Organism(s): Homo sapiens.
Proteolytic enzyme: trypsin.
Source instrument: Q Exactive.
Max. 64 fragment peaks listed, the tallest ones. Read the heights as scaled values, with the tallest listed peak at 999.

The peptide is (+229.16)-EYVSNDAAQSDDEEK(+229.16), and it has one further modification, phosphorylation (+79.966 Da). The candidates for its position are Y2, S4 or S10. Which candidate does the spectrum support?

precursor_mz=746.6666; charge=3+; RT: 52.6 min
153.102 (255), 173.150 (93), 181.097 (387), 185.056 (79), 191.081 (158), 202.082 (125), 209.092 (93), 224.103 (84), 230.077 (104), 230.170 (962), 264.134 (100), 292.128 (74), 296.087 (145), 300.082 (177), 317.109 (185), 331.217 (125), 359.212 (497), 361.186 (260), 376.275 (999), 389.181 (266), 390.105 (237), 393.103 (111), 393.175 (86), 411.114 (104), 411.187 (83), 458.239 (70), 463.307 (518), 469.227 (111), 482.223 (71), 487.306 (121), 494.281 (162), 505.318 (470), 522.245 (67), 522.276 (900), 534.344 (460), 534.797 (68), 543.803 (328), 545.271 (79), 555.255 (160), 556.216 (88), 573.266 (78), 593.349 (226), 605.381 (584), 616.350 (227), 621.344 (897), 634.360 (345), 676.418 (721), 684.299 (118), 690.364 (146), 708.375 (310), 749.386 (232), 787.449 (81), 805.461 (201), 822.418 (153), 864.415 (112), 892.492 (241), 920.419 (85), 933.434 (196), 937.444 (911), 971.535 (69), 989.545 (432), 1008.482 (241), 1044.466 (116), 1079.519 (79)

The modified site is S10, giving (+229.16)-EYVSNDAAQS(+79.97)DDEEK(+229.16). b4 at 708.375, b6 at 937.444 and b7 at 1008.482 will fit S10 but will not fit S4. There is a fit between b2 at 522.276, b3 at 621.344 and b6 at 937.444 and S10, and none between b2 at 522.276, b3 at 621.344 and b6 at 937.444 and Y2.

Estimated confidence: 99%
Labelled peaks:
* 376.275 = y1
* 505.318 = y2
* 634.360 = y3
* 749.386 = y4
* 864.415 = y5
* 359.212 = b1
* 522.276 = b2
* 621.344 = b3
* 708.375 = b4
* 822.418 = b5
* 937.444 = b6
* 1008.482 = b7
* 1079.519 = b8
* 487.306 = y2-H2O
* 616.350 = y3-H2O
* 933.434 = y6-H3PO4
* 690.364 = b4-H2O
* 920.419 = b6-NH3
* 331.217 = a1
* 494.281 = a2
* 593.349 = a3
* 202.082 = SN internal
* 230.077 = ND internal
* 317.109 = SND internal
* 230.170 = cleaved tag